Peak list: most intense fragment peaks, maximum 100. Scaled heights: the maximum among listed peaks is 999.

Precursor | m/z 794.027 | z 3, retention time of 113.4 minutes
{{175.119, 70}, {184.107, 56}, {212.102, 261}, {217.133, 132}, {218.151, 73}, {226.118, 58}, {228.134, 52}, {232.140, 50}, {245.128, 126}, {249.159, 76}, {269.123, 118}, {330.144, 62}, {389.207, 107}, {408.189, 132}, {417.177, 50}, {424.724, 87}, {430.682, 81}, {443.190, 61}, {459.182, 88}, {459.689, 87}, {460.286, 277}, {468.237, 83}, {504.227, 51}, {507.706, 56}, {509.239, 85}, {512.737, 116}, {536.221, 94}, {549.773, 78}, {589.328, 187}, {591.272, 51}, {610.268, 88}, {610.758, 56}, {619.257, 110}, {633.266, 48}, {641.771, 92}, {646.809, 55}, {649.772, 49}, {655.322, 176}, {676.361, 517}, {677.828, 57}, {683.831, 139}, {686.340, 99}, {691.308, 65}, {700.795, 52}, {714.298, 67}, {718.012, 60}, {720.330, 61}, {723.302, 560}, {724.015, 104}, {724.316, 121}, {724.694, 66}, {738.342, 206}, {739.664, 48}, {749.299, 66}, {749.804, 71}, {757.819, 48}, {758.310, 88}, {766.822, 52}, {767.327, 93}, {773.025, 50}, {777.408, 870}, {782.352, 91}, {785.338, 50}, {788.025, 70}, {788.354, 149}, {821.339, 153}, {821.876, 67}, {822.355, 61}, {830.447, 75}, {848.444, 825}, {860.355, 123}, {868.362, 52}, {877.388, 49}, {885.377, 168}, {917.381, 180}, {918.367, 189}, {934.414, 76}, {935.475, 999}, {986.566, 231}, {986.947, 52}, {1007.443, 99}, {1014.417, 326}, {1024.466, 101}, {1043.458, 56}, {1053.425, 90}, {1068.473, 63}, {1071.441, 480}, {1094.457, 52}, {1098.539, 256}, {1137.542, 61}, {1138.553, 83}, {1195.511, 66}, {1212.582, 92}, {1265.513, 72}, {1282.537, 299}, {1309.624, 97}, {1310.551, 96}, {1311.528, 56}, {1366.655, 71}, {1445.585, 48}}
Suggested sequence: FPYTTQM[Oxidation]EGPNYSATSEGK[Carbamidomethyl]AK
Conf.: 0.45
Next best: PFYTTQM[Oxidation]EGPNYSATSEGK[Carbamidomethyl]AK (confidence 0.25); something else (confidence 0.30)
The order of two neighbouring residues is in doubt.
Peak assignments (top candidate): {"218.15": "y2 +AK", "460.29": "y4 +GK[Carbamidomethyl]", "589.33": "y5 +E", "676.36": "y6 +S", "777.41": "y7 +T", "389.21": "y7^2+", "848.44": "y8 +A", "424.72": "y8^2+", "935.48": "y9 +S", "468.24": "y9^2+", "1098.54": "y10 +Y", "549.77": "y10^2+", "1212.58": "y11 +N", "1309.62": "y12 +P", "655.32": "y12^2+", "1366.66": "y13 +G", "683.83": "y13^2+", "821.88": "y15^2+ +M[Oxidation]E", "986.95": "y18^2+ +TTQ", "1068.47": "y19^2+ +Y", "245.13": "b2 +FP", "408.19": "b3 +Y", "509.24": "b4 +T", "738.34": "b6 +TQ", "885.38": "b7 +M[Oxidation]", "1014.42": "b8 +E", "1071.44": "b9 +G", "1282.54": "b11 +PN", "646.81": "y12-17^2+", "877.39": "y16-17^2+", "720.33": "b6-18", "1007.44": "b9-64", "1053.43": "b9-18", "1265.51": "b11-17", "217.13": "a2", "788.03": "prec-18^3+", "788.35": "prec-17^3+", "184.11": "internal PN-28", "212.10": "internal PN", "269.12": "internal GPN", "591.27": "internal PYTTQ"}

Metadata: Recorded for this sample: organism: Synechococcus; treatment: cyanophage infection. For digestion, trypsin was used. Instrument = Q Exactive; fragmentation = HCD.